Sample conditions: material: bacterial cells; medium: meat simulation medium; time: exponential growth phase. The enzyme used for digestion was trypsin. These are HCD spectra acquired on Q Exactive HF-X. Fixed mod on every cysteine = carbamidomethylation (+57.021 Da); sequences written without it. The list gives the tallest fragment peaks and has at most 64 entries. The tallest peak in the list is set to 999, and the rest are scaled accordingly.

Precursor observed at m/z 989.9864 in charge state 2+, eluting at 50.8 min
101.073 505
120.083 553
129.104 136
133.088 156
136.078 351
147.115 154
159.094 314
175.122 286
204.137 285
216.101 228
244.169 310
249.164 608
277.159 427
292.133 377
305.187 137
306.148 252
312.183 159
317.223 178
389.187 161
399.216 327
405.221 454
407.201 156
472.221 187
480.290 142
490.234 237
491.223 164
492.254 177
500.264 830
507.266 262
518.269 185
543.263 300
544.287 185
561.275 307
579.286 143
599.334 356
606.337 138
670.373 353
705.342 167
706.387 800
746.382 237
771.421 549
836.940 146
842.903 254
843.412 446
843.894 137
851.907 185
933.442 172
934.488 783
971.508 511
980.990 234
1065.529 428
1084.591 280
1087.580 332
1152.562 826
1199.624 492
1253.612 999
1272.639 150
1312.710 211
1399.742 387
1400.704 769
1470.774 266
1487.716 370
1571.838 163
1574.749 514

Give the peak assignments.
101.073 -> imm Q; 120.083 -> imm F; 136.078 -> imm Y; 175.122 -> y1; 216.101 -> QS internal; 249.164 -> a2; 277.159 -> b2; 292.133 -> YQ internal; 312.183 -> y2; 399.216 -> y3; 405.221 -> b3; 492.254 -> b4; 500.264 -> y4; 561.275 -> b5-H2O; 579.286 -> b5; 599.334 -> y5; 670.373 -> y6; 771.421 -> y7; 842.903 -> y15-H2O²⁺; 843.412 -> y15-H2O²⁺+i; 851.907 -> y15²⁺; 933.442 -> y16²⁺; 934.488 -> y8; 1065.529 -> y9; 1152.562 -> y10; 1253.612 -> y11; 1487.716 -> y13; 1574.749 -> y14

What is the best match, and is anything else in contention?
IYQSSFTSMYTAVTSHR (0.99)
Probably mixed in: SAFTTASIDLGAHPEYLGK, 2+, precursor 989.51. Ions: 147.115 -> y1; 204.137 -> y2; 306.148 -> b3; 317.223 -> y3; 407.201 -> b4; 480.290 -> y4; 706.387 -> y6; 971.508 -> y9; 1084.591 -> y10; 1199.624 -> y11; 1272.639 -> b13; 1312.710 -> y12; 1399.742 -> y13; 1470.774 -> y14; 1571.838 -> y15